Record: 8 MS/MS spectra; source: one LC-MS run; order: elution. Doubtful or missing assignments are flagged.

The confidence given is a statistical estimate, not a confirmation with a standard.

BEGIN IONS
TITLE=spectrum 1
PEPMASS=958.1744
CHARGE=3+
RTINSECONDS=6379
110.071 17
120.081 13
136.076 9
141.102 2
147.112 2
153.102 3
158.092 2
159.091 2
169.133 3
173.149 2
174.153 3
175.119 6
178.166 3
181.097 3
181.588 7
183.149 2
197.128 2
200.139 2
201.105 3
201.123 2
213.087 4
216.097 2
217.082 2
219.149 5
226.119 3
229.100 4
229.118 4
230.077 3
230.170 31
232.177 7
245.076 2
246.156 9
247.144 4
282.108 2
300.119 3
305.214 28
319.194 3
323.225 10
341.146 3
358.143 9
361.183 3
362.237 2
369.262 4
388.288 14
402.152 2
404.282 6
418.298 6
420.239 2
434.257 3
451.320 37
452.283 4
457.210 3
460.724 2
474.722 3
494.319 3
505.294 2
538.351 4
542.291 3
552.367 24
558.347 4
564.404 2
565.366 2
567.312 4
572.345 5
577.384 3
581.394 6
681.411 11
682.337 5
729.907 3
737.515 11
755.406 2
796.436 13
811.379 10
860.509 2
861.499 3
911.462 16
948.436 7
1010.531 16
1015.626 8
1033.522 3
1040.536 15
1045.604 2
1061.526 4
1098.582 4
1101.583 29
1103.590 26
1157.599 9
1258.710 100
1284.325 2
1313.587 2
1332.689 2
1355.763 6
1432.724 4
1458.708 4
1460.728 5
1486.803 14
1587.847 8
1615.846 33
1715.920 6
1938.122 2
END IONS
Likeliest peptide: [TMTpro]-K[TMTpro]FMQDPMEVFVDDETK[TMTpro] selected as M+1
P(correct): 99%
Competing matches: none found
Ions assigned:
451.320: y(1)+
552.367: y(2)+
681.411: y(3)+
796.436: y(4)+
911.462: y(5)+
1010.531: y(6)+
1157.599: y(7)+
737.515: b(1)+
369.262: b(1)++
1015.626: b(3)+
572.345: b(4)++
1258.710: b(5)+
1355.763: b(6)+
1486.803: b(7)+
1615.846: b(8)+
1587.847: a(8)+
201.105: internal PM-CO
201.123: internal EV-CO
213.087: internal DP
217.082: internal DE-CO
219.149: internal VF-CO
229.100: internal PM
229.118: internal EV
245.076: internal DE
247.144: internal VF
341.146: internal QDP
358.143: internal PME
457.210: internal PMEV
120.081: immonium F
305.214: tag ion

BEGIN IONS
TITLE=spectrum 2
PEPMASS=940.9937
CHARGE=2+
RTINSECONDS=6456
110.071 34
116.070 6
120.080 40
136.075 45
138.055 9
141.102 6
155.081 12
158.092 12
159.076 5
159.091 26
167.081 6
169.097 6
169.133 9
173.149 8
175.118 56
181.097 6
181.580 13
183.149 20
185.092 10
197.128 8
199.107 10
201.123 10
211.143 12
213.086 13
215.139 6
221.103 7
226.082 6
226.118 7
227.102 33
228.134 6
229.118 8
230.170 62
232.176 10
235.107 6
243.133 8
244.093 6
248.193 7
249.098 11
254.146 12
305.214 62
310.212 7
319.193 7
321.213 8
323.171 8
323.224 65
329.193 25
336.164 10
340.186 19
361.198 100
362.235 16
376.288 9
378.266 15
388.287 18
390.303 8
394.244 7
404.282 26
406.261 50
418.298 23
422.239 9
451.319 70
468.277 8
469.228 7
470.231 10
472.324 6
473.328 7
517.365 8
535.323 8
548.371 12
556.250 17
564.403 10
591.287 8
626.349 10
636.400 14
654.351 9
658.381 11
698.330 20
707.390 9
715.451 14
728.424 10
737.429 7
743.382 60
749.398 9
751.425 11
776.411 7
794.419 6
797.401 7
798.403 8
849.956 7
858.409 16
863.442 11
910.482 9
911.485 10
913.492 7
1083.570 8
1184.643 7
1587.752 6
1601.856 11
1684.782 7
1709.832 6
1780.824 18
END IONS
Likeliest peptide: [TMTpro]-YDDVLIN[Deamidated]GLPDWR
P(correct): 90%
Competing matches: none found
Ions assigned:
175.118: y(1)+
361.198: y(2)+
743.382: y(6)+
858.409: y(7)+
468.277: b(1)+
698.330: b(3)+
797.401: b(4)+
910.482: b(5)+
158.092: y(1)-NH3+
556.250: y(4)-NH3+
136.075: immonium Y
159.091: immonium W
305.214: tag ion
911.485: b(5)+ isotope

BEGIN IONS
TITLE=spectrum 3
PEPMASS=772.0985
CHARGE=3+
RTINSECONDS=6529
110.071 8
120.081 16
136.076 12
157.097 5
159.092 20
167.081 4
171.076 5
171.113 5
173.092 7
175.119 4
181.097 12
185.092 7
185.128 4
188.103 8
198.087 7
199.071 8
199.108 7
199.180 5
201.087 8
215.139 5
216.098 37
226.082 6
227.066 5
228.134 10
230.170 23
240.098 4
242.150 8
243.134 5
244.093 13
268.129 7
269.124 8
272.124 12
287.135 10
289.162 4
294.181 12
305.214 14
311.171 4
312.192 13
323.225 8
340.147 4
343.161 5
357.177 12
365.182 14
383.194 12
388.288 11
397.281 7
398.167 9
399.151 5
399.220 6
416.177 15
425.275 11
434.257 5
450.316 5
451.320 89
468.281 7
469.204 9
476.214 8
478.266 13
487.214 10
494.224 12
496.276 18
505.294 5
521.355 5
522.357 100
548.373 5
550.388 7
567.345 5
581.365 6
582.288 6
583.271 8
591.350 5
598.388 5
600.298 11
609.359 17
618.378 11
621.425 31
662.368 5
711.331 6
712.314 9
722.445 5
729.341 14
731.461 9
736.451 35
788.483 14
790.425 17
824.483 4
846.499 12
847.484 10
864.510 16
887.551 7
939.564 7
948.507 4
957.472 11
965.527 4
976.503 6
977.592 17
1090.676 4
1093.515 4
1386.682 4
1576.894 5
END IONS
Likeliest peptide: NTAEALEPSPTLILQDVAK[TMTpro]
P(correct): 99%
Competing matches: none found
Ions assigned:
451.320: y(1)+
522.357: y(2)+
621.425: y(3)+
736.451: y(4)+
864.510: y(5)+
977.592: y(6)+
1090.676: y(7)+
216.098: b(2)+
287.135: b(3)+
416.177: b(4)+
487.214: b(5)+
600.298: b(6)+
729.341: b(7)+
846.499: y(5)-H2O+
847.484: y(5)-NH3+
198.087: b(2)-H2O+
199.071: b(2)-NH3+
269.124: b(3)-H2O+
398.167: b(4)-H2O+
399.151: b(4)-NH3+
469.204: b(5)-H2O+
582.288: b(6)-H2O+
583.271: b(6)-NH3+
711.331: b(7)-H2O+
712.314: b(7)-NH3+
1093.515: b(11)-H2O+
188.103: a(2)+
157.097: internal PS-CO
167.081: internal PS-H2O
171.113: internal VA
173.092: internal TA
181.097: internal PT-H2O
185.092: internal PS
185.128: internal AL
199.108: internal PT
201.087: internal AE
215.139: internal TL
242.150: internal LQ
243.134: internal LE
244.093: internal QD
272.124: internal AEA
294.181: internal PTL-H2O
312.192: internal PTL
343.161: internal QDV
357.177: internal LQD
383.194: internal PSPT
425.275: internal PTLI
496.276: internal PSPTL
609.359: internal PSPTLI
305.214: tag ion

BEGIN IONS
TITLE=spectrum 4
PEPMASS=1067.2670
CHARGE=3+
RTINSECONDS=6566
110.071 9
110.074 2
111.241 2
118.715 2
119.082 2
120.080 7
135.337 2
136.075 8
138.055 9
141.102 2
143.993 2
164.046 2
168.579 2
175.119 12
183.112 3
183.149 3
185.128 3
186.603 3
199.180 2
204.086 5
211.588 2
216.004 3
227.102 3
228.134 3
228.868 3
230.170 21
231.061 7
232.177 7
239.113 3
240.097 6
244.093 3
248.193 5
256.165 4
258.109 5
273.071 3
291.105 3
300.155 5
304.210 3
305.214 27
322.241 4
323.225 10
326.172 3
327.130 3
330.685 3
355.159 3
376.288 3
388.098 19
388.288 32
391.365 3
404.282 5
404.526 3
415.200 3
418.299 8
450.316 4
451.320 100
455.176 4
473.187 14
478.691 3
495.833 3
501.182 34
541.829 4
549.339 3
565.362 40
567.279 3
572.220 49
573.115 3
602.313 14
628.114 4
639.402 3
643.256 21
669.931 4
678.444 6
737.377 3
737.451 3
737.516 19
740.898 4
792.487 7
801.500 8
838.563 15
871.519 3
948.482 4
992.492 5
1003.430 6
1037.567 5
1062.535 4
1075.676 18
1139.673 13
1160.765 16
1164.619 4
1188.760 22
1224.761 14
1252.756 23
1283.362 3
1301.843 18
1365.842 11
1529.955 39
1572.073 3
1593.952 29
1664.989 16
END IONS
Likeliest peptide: [TMTpro]-K[TMTpro]TPM[Oxidation]GIILDALEQQEDNINK[TMTpro] selected as M+1
P(correct): 75%
Competing matches: [TMTpro]-K[TMTpro]TP[Oxidation]MGIILDALEQQEDNINK[TMTpro] selected as M+1 (confidence 20%)
The doubt is over which residue is modified.
Ions assigned for the first candidate:
451.320: y(1)+
565.362: y(2)+
678.444: y(3)+
792.487: y(4)+
1164.619: y(7)+
737.516: b(1)+
838.563: b(2)+
541.829: b(4)++
1139.673: b(5)+
1252.756: b(6)+
1365.842: b(7)+
1593.952: b(9)+
1664.989: b(10)+
1075.676: b(5)-CH4SO+
1188.760: b(6)-CH4SO+
1301.843: b(7)-CH4SO+
1529.955: b(9)-CH4SO+
1224.761: a(6)+
300.155: internal LDA
415.200: internal PM[Oxidation]GI
305.214: tag ion

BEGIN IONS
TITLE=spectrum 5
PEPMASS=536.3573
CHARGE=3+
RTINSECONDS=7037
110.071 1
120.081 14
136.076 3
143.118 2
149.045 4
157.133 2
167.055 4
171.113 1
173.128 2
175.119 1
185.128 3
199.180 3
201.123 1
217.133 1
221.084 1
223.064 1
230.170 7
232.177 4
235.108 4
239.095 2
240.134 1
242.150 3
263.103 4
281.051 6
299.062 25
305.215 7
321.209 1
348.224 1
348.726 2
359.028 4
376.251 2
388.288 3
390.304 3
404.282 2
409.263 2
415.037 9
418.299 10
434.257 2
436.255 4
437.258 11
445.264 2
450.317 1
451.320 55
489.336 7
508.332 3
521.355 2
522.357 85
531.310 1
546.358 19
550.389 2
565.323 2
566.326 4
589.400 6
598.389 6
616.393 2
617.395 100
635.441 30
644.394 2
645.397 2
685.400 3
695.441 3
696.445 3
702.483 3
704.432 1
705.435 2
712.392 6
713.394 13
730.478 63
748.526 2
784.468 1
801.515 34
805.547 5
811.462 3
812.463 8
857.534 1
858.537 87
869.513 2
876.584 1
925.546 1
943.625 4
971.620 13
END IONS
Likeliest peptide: [TMTpro]-LAGALAGLIAK[TMTpro] selected as M+1
P(correct): 99%
Competing matches: none found
Ions assigned:
451.320: y(1)+
522.357: y(2)+
635.441: y(3)+
748.526: y(4)+
805.547: y(5)+
876.584: y(6)+
418.299: b(1)+
489.336: b(2)+
546.358: b(3)+
617.395: b(4)+
730.478: b(5)+
801.515: b(6)+
858.537: b(7)+
971.620: b(8)+
390.304: a(1)+
589.400: a(4)+
702.483: a(5)+
943.625: a(8)+
143.118: internal GL-CO
157.133: internal AL-CO
171.113: internal GL
185.128: internal AL
242.150: internal GAL
305.215: tag ion

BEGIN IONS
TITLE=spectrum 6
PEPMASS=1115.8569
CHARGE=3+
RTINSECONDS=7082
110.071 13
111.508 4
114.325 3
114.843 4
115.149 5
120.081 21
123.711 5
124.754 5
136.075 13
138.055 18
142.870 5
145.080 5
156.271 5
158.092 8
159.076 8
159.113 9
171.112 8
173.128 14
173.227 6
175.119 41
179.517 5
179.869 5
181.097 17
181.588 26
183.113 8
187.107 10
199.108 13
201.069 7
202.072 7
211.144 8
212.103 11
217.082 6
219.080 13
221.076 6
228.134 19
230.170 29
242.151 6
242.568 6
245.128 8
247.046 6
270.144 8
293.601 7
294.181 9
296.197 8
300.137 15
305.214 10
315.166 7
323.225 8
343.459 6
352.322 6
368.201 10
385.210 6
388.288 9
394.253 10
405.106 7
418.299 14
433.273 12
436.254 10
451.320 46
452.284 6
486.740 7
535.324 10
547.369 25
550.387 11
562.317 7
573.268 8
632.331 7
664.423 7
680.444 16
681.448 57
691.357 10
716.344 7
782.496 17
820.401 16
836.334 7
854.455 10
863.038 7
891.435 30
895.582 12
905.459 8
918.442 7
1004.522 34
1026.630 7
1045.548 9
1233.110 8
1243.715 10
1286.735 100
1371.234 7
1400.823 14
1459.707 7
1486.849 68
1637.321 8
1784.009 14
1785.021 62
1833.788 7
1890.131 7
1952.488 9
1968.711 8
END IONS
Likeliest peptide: [TMTpro]-QEEEALLSEMDVTGQAFEDMQEQNIR selected as M+1
P(correct): 80%
Competing matches: none found
Ions assigned:
175.119: y(1)+
918.442: y(7)+
433.273: b(1)+
562.317: b(2)+
691.357: b(3)+
820.401: b(4)+
891.435: b(5)+
1004.522: b(6)+
158.092: y(1)-NH3+
120.081: immonium F
305.214: tag ion

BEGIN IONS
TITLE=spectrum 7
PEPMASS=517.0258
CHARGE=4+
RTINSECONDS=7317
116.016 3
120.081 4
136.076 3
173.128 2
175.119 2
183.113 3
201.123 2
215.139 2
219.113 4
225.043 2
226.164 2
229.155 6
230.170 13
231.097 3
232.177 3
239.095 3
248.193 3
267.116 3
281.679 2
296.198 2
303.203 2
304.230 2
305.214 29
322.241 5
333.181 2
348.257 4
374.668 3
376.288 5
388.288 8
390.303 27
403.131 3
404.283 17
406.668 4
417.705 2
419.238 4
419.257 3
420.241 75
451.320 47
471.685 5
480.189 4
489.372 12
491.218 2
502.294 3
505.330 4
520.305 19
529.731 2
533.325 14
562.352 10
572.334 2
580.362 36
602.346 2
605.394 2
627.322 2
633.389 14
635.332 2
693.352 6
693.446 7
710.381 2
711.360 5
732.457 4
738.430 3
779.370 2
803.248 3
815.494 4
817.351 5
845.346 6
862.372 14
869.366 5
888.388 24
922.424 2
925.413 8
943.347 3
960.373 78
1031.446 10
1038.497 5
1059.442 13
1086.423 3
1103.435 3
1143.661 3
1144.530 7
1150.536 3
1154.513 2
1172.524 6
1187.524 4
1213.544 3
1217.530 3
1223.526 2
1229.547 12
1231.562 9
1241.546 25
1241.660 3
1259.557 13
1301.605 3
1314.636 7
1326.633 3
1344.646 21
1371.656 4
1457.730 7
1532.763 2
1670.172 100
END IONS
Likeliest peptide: not identified

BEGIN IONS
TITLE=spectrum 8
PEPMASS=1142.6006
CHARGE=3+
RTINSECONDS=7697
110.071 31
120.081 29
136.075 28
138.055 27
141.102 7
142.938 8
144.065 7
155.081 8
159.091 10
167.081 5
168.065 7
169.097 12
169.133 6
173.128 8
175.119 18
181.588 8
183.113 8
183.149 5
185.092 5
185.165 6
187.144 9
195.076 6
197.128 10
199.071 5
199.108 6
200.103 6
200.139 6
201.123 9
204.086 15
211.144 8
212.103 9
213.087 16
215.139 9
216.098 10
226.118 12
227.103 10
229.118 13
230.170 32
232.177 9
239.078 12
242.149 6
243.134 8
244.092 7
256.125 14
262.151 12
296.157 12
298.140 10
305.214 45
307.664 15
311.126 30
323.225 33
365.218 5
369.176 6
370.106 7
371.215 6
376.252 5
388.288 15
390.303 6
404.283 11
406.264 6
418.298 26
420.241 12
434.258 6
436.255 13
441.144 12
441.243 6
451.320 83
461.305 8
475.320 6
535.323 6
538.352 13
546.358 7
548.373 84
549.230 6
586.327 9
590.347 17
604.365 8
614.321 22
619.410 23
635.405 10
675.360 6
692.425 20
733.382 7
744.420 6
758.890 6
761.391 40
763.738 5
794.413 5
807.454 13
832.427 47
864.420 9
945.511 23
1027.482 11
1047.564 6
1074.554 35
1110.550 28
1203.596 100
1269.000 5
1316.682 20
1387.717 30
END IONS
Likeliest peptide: [TMTpro]-DGHFALEELAQ[Deamidated]AGYEVVGLDWTVAPK[TMTpro] selected as M+1
P(correct): 90%
Competing matches: none found
Ions assigned:
451.320: y(1)+
548.373: y(2)+
619.410: y(3)+
420.241: b(1)+
614.321: b(3)+
307.664: b(3)++
761.391: b(4)+
832.427: b(5)+
945.511: b(6)+
1074.554: b(7)+
1203.596: b(8)+
1316.682: b(9)+
1387.717: b(10)+
758.890: b(11)++
586.327: a(3)+
141.102: internal AP-CO
169.097: internal AP
173.128: internal TV-CO
183.113: internal TV-H2O
201.123: internal TV
215.139: internal LE-CO
229.118: internal EV
243.134: internal LE
110.071: immonium H
120.081: immonium F
136.075: immonium Y
159.091: immonium W
305.214: tag ion

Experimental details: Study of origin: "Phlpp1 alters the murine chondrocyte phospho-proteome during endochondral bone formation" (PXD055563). In terms of species, the sample is from Mus musculus. The proteins were cleaved with trypsin. What were the spectra measured on? Orbitrap Fusion Lumos.